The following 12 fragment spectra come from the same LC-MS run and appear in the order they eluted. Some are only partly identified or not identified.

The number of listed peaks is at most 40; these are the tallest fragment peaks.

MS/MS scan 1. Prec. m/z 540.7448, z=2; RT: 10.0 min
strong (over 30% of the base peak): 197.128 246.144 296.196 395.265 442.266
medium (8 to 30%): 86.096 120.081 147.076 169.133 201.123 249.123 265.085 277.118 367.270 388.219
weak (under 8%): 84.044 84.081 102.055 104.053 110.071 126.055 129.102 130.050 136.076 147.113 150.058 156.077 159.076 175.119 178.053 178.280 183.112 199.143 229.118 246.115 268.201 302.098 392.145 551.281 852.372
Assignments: immonium E-H2O = 84.044, immonium K-NH3 = 84.081, immonium L/I = 86.096, immonium E = 102.055, y1-H2O = 129.102, immonium Y = 136.076, y1 = 147.113, a2 = 201.123, b2 = 229.118, y4 = 388.219, y5 = 551.281, y8 = 852.372
Assignment: DLGEDYPSGK
Probability correct: 65%

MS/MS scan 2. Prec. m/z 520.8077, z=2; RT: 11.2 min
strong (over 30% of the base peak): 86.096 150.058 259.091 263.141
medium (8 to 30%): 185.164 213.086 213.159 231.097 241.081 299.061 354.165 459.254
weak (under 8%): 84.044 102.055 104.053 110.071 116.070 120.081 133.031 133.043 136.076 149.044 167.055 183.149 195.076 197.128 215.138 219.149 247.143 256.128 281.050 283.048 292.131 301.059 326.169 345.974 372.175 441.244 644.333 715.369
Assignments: immonium Q-NH3 = 84.044, immonium L/I = 86.096, a2 = 185.164, b2 = 213.159, internal PGT = 256.128, y5-H2O = 441.244, y5 = 459.254, y7 = 644.333, y8 = 715.369
Assignment: VLIAGQPGTGK
Probability correct: 65%

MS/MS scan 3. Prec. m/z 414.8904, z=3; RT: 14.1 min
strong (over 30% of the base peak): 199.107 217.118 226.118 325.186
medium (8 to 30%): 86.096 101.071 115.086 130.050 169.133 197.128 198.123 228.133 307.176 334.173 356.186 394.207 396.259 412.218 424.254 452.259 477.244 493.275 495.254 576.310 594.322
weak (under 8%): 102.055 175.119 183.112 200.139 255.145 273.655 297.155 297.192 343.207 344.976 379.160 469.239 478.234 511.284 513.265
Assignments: immonium L/I = 86.096, a1 = 102.055, y1 = 175.119, y2-NH3 = 255.145, y3 = 343.207, b4-H2O = 452.259, b9-H2O^2 = 477.244
Assignment: EALRPFGEAPR
Probability correct: 30%

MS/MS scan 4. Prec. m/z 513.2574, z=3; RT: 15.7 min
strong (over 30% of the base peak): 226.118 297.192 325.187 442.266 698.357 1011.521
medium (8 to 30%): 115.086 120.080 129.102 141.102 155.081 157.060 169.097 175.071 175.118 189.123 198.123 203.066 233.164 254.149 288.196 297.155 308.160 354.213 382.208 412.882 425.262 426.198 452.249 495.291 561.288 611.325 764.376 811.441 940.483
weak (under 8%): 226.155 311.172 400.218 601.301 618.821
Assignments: a2 = 175.071, y1 = 175.118, b2 = 203.066, internal PQA = 297.155, internal VPQ = 325.187, y11^3 = 412.882, y3 = 425.262, internal PQAE = 426.198, y10-H2O^2 = 561.288, y5 = 611.325, y11^2 = 618.821, y6 = 698.357, y7 = 811.441, y8 = 940.483, y9 = 1011.521
Assignment: SDVPQAEISGEHLR
Probability correct: 99%
Modified residues: none
Molecular formula: C64H104N20O24
Precursor mass error: -1.9 ppm
From protein: Glypican-1 (GPC1, P35052)
Specificity: one end was not made by the enzyme

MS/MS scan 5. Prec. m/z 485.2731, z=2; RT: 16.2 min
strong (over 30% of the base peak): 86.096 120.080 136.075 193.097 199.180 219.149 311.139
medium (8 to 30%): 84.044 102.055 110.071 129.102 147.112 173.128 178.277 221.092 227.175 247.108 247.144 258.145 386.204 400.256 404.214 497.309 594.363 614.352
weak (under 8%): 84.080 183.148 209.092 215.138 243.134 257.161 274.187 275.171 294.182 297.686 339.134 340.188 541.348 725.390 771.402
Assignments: immonium E-H2O = 84.044, immonium K-NH3 = 84.080, immonium E = 102.055, immonium F = 120.080, y1-H2O = 129.102, y1 = 147.112, a2 = 219.149, b2 = 247.144, y6^2 = 297.686, y4 = 400.256, y5 = 497.309, y6 = 594.363
Assignment: VFEPPPGVK
Probability correct: 85%
Modified residues: none
Molecular formula: C47H72N10O12
Precursor mass error: -1.5 ppm
From protein: Cytoplasmic dynein 1 heavy chain 1 (DYNC1H1, Q14204)
Specificity: one end was not made by the enzyme

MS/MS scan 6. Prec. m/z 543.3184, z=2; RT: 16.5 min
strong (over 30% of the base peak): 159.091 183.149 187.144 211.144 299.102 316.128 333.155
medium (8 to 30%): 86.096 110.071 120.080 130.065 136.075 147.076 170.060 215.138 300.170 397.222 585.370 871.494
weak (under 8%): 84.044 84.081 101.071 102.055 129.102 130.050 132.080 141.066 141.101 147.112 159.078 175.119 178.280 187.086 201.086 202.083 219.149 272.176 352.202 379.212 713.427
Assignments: immonium Q-NH3 = 84.044, immonium L/I = 86.096, immonium Q = 101.071, y1 = 175.119, a2 = 187.144, b2 = 215.138, y5 = 585.370, y6 = 713.427, y8 = 871.494
Assignment: TLGTQPTVLR
Probability correct: 60%

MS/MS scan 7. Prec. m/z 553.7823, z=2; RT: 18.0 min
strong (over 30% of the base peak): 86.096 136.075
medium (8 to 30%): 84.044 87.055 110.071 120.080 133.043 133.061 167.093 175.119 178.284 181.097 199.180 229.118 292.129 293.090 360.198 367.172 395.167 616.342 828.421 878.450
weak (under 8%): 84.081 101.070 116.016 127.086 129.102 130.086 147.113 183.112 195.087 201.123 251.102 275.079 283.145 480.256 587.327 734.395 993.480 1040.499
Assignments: immonium Q-NH3 = 84.044, immonium L/I = 86.096, immonium N = 87.055, immonium Q = 101.070, immonium F = 120.080, y1 = 175.119, a2 = 201.123, b2 = 229.118, internal GSF = 292.129, y3 = 360.198, y5 = 587.327, y6 = 734.395, y8 = 878.450, y9 = 993.480
Assignment: IDGSFNIGQR
Probability correct: 90%
Modified residues: none
Molecular formula: C47H75N15O16
Precursor mass error: -1.4 ppm
From protein: Cochlin (COCH, O43405)
Specificity: one end was not made by the enzyme

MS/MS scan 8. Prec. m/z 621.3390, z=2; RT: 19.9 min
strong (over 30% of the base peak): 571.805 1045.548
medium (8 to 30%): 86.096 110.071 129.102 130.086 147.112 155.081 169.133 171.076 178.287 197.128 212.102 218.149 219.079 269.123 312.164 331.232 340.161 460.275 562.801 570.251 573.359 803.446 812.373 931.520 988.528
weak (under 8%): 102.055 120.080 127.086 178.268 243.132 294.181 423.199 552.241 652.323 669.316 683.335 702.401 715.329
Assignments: immonium L/I = 86.096, immonium E = 102.055, internal PG-CO = 127.086, y1-H2O = 129.102, y1-NH3 = 130.086, y1 = 147.112, internal PG = 155.081, a2 = 169.133, b2 = 197.128, internal PGG = 212.102, y2 = 218.149, internal EI = 243.132, internal PGGG = 269.123, y3 = 331.232, internal PGGGA = 340.161, y4 = 460.275, y12-H2O^2 = 562.801, y12^2 = 571.805, y5 = 573.359, b8 = 669.316, y6 = 702.401, y7 = 803.446, y10 = 988.528, y11 = 1045.548
Assignment: VPGGGATEIELAK
Probability correct: 99%
Modified residues: none
Molecular formula: C54H92N14O19
Precursor mass error: -2.3 ppm
From protein: T-complex protein 1 subunit theta (CCT8, P50990)
Specificity: one end was not made by the enzyme

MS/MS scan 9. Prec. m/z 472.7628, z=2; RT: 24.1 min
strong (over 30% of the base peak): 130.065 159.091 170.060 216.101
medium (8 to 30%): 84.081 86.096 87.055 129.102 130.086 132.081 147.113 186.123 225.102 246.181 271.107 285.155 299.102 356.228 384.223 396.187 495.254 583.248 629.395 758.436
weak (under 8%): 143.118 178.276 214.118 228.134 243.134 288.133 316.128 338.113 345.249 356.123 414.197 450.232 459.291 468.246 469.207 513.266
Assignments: immonium K-NH3 = 84.081, immonium L/I = 86.096, immonium N = 87.055, y1-H2O = 129.102, y1-NH3 = 130.086, y1 = 147.113, immonium W = 159.091, y2 = 246.181, internal GLN = 285.155, a2 = 288.133, b2 = 316.128, y3 = 345.249, internal GLNV = 384.223, internal EGLN = 414.197, y4 = 459.291, b5-NH3 = 583.248, y6 = 629.395, y7 = 758.436
Assignment: WEGLNVVK
Probability correct: 99%
Modified residues: none
Molecular formula: C44H69N11O12
Precursor mass error: -1.8 ppm
Specificity: one end was not made by the enzyme

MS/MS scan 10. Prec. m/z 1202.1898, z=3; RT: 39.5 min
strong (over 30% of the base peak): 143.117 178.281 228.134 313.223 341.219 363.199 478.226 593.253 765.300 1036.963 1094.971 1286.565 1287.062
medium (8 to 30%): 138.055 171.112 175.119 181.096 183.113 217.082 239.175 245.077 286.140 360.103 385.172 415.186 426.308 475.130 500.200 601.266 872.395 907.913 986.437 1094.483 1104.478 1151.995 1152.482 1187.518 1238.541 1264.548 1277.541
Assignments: a1 = 143.117, b1 = 171.112, y1 = 175.119, internal DT = 217.082, b2 = 228.134, internal DE = 245.077, internal GID = 286.140, a3 = 313.223, b3 = 341.219, internal DED = 360.103, y3 = 363.199, internal DPTA = 385.172, internal DEDD = 475.130, y4 = 478.226, internal PTADD = 500.200, y5 = 593.253, y11^2 = 601.266, y7 = 765.300, y10 = 1104.478
Assignment: [Carbamidomethyl]-LGLGIDEDDPTADDTSAAVTEEMPPLEGDDDTSR
Probability correct: 30%

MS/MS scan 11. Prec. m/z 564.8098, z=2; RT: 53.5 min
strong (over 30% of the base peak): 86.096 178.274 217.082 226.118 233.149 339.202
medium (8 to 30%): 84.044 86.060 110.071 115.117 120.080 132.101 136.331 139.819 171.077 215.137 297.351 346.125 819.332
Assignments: immonium E-H2O = 84.044, immonium L/I = 86.096, y1 = 132.101, y2-H2O = 215.137, b2 = 217.082, internal PQ = 226.118, y2 = 233.149, internal LPQ = 339.202, b3 = 346.125
Assignment: TDELPQLVTL
Probability correct: 75%

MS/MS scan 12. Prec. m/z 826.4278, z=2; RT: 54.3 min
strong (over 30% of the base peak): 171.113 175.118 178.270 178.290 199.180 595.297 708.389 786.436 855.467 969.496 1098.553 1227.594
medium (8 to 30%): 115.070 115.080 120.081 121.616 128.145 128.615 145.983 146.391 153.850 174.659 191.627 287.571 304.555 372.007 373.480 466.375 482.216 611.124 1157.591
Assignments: immonium F = 120.081, y1 = 175.118, a2 = 199.180, y3 = 482.216, y4 = 595.297, y5 = 708.389, y6 = 855.467, y7 = 969.496, y8 = 1098.553, y9 = 1227.594
Assignment: ILPTEENFLLC[Carbamidomethyl]FR
Probability correct: 99%
Modified residues: carbamidomethylation on C11
Molecular formula: C76H118N18O21S
Precursor mass error: -1.8 ppm
From protein: Calretinin (CALB2, P22676)
Specificity: one end was not made by the enzyme

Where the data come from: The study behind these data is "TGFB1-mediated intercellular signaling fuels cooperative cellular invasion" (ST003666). This one is from Homo sapiens. Experimental condition: material: conditioned medium; strain: leader subpopulation. The proteins were cleaved with trypsin. Measured on Thermo Orbitrap Fusion Lumos Tribrid (HCD).